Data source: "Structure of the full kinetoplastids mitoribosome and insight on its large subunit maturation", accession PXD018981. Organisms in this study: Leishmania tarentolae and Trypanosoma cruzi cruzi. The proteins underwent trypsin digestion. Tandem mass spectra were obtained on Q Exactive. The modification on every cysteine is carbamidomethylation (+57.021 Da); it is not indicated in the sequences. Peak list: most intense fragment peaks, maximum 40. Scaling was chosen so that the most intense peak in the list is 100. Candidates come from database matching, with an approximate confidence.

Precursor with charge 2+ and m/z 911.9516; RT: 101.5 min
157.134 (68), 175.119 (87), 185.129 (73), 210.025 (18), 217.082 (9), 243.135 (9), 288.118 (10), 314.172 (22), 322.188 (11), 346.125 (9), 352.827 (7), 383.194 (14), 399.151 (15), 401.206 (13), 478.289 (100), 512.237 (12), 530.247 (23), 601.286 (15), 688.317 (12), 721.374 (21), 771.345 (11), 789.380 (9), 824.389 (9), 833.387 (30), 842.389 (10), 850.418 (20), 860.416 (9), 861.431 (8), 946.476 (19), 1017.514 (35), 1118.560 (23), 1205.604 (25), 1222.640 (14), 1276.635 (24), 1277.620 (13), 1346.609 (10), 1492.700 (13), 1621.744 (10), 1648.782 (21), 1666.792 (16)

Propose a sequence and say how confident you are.
ALESEASTAIEQDFRR [confident]

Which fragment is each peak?
157.134 a2, 175.119 y1, 185.129 b2, 217.082 internal ES, 243.135 internal LE, 288.118 internal SEA, 314.172 b3, 346.125 internal ESE, 383.194 b4-H2O, 401.206 b4, 478.289 y3, 512.237 b5-H2O, 530.247 b5, 601.286 b6, 688.317 b7, 721.374 y5, 771.345 b8-H2O, 833.387 y6-NH3, 842.389 b9-H2O, 850.418 y6, 946.476 y7-NH3, 1017.514 y8-NH3, 1118.560 y9-NH3, 1205.604 y10-NH3, 1222.640 y10, 1276.635 y11-NH3, 1492.700 b14, 1621.744 y14-NH3, 1648.782 b15

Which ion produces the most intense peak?
The peak at m/z 478.289 is the ion y3, which here means the last 3 residues (FRR), charge 1+.

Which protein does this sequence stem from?
Uncharacterized protein (LtaPh_1612200, A0A640KCQ4, Leishmania tarentolae), residues 1644 to 1659.